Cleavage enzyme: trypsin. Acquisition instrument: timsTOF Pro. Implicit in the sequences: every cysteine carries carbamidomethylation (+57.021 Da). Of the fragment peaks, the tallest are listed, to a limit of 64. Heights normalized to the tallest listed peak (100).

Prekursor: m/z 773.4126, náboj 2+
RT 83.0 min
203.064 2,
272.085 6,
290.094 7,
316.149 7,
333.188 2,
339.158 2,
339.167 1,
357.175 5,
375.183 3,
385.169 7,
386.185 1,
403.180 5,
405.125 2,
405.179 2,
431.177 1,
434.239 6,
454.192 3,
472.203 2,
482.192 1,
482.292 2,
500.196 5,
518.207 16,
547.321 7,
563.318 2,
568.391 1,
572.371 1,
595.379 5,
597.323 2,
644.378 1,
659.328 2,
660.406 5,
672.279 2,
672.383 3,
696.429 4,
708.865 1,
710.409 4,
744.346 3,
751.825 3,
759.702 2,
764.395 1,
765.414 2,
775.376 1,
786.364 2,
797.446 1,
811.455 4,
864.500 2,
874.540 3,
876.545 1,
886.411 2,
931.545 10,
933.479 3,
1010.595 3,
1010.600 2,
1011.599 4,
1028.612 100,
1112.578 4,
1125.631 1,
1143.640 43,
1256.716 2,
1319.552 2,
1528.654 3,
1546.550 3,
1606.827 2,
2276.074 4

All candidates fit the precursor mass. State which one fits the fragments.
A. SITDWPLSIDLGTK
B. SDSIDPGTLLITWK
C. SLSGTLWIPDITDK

Which one? B, SDSIDPGTLLITWK.

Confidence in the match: 0.99
Peak annotations:
333.188 y2 +WK
434.239 y3 +T
547.321 y4 +I
660.406 y5 +L
874.540 y7 +TL
931.545 y8 +G
1028.612 y9 +P
1143.640 y10 +D
1256.716 y11 +I
672.383 y12^2+ +S
203.064 b2 +SD
290.094 b3 +S
403.180 b4 +I
518.207 b5 +D
672.279 b7 +PG
886.411 b9 +TL
1112.578 b11 +LI
1010.600 y9-H2O
1011.599 y9-NH3
1125.631 y10-H2O
563.318 y10-H2O^2+
272.085 b3-H2O
385.169 b4-H2O
500.196 b5-H2O
375.183 a4
764.395 parent-H2O^2+
316.149 int DSI
431.177 int DSID
482.292 int PGTLL
595.379 int PGTLLI